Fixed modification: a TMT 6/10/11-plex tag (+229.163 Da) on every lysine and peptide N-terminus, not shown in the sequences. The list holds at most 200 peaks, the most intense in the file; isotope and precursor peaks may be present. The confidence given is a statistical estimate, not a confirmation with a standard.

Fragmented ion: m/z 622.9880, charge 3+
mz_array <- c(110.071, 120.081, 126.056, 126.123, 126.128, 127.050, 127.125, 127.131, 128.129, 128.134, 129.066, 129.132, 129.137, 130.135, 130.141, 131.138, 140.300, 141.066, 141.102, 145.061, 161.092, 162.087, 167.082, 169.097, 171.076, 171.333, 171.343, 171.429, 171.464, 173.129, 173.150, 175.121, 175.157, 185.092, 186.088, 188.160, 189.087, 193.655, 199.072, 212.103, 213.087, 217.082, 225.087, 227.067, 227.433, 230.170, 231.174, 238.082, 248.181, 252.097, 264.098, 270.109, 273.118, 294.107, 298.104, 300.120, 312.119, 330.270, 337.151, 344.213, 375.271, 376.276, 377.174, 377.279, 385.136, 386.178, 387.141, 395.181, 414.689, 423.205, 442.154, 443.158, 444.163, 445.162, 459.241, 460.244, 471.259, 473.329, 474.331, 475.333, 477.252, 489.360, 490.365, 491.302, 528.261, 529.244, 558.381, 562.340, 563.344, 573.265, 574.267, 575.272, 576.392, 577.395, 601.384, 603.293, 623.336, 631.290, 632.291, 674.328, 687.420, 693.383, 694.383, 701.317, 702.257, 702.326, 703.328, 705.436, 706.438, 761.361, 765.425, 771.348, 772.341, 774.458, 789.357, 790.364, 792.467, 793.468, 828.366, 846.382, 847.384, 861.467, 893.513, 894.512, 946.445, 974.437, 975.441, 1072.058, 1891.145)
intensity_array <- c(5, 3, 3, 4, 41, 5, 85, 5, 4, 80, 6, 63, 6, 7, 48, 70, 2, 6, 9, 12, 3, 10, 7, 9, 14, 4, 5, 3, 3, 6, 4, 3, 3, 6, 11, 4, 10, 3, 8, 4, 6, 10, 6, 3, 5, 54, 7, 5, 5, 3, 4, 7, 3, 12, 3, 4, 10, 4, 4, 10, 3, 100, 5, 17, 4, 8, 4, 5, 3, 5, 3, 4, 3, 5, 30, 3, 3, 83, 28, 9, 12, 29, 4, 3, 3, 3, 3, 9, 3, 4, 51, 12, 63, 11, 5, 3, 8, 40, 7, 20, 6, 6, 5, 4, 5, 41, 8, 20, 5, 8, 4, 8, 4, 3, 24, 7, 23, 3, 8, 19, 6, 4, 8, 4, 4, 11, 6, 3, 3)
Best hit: NDN[Deamidated]GASGQTSESIK 99%
Elemental formula: C70[13C]8H129N19[15N]2O31
Calculated mass: 1865.9372 Da
Precursor error: +2.6 ppm
Intensity explained: 73%
Bonds covered: 13 of 13
Source protein: SAFB-like transcription modulator (SLTM, Q9NWH9)
Location: 528-541
Species: Homo sapiens
Neutral mass: 1865.942 Da
Order taken from the database: none
Fragment ions: 126.123 reporter ion, 126.128 reporter ion, 127.050 internal SG-H2O, 127.125 reporter ion, 127.131 reporter ion, 128.129 reporter ion, 128.134 reporter ion, 129.066 internal GA, 129.132 reporter ion, 129.137 reporter ion, 130.135 reporter ion, 130.141 reporter ion, 131.138 reporter ion, 145.061 internal SG, 161.092 internal TS-CO, 171.076 internal TS-H2O, 186.088 internal GQ, 189.087 internal TS, 199.072 internal SE-H2O, 217.082 internal SE, 230.170 tag ion, 231.174 tag ion isotope, 273.118 internal SGQ, 344.213 b(1)+, 376.276 y(1)+, 377.279 y(1)+ isotope, 459.241 b(2)+, 460.244 b(2)+ isotope, 489.360 y(2)+, 490.365 y(2)+ isotope, 558.381 y(3)-H2O+, 574.267 b(3)+, 575.272 b(3)+ isotope, 576.392 y(3)+, 577.395 y(3)+ isotope, 603.293 a(4)+, 631.290 b(4)+, 632.291 b(4)+ isotope, 674.328 a(5)+, 687.420 y(4)-H2O+, 702.326 b(5)+, 703.328 b(5)+ isotope, 705.436 y(4)+, 706.438 y(4)+ isotope, 761.361 a(6)+, 771.348 b(6)-H2O+, 774.458 y(5)-H2O+, 789.357 b(6)+, 790.364 b(6)+ isotope, 792.467 y(5)+, 793.468 y(5)+ isotope, 828.366 b(7)-H2O+, 846.382 b(7)+, 847.384 b(7)+ isotope, 893.513 y(6)+, 894.512 y(6)+ isotope, 946.445 a(8)+, 974.437 b(8)+, 975.441 b(8)+ isotope

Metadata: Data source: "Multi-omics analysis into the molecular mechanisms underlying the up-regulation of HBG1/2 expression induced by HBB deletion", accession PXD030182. The biological material was derived from Homo sapiens. Protease: trypsin. Acquired on LTQ Orbitrap with HCD.